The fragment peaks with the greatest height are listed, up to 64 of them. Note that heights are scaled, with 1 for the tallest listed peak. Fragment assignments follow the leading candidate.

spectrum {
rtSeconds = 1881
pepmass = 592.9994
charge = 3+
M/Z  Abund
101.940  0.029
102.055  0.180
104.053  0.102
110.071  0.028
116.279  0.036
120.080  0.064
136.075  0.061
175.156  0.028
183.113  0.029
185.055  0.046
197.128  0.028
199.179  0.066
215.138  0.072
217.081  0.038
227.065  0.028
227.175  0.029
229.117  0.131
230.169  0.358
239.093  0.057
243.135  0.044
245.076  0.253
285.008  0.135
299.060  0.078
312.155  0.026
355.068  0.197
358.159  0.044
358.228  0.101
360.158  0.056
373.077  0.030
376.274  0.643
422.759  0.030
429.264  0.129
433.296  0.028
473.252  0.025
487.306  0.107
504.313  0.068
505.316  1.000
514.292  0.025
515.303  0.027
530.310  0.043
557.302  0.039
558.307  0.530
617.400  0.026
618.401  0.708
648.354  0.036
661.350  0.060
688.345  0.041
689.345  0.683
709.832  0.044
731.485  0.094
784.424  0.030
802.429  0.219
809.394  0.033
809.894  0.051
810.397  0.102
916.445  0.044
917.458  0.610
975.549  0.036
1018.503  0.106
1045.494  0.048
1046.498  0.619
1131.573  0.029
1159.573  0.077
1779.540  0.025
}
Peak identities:
  376.274 y(1) +K[TMT6plex]
  505.316 y(2) +E
  618.401 y(3) +L
  731.485 y(4) +L
  975.549 y(6) +DE
  358.228 b(1) +[TMT6plex]-Q
  429.264 b(2) +A
  558.307 b(3) +E
  689.345 b(4) +M
  802.429 b(5) +L
  917.458 b(6) +D
  1046.498 b(7) +E
  1159.573 b(8) +L
  487.306 y(2)-H2O
  784.424 b(5)-H2O
  530.310 a(3)
  661.350 a(4)
  1018.503 a(7)
  199.179 internal-LL-CO
  215.138 internal-EL-CO
  217.081 internal-DE-CO
  227.065 internal-DE-H2O
  227.175 internal-LL
  229.117 internal-LD
  243.135 internal-EL
  245.076 internal-DE
  358.159 internal-LDE
  360.158 internal-MLD
  102.055 imm. E
  104.053 imm. M
  230.169 cleaved tag
Best match: [TMT6plex]-QAEMLDELLEK[TMT6plex]
Est. probability: 0.99
Theoretical neutral mass: 1775.9745 Da
Precursor mass error: +1.1 ppm
Cleavages seen: 10 of 10
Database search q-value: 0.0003
From protein: Adenylate kinase 2, mitochondrial (AK2, A0A8V0Z310)
Organism: Gallus gallus
Residues the ladder does not order: none

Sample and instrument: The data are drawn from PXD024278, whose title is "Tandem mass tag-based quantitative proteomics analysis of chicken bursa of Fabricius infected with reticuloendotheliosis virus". The sample is from Gallus gallus. The sample: strain: specific-pathogen-free chicken; material: bursa of Fabricius; fraction: 5. The protease used was trypsin. Instrument = Q Exactive Plus; fragmentation = HCD.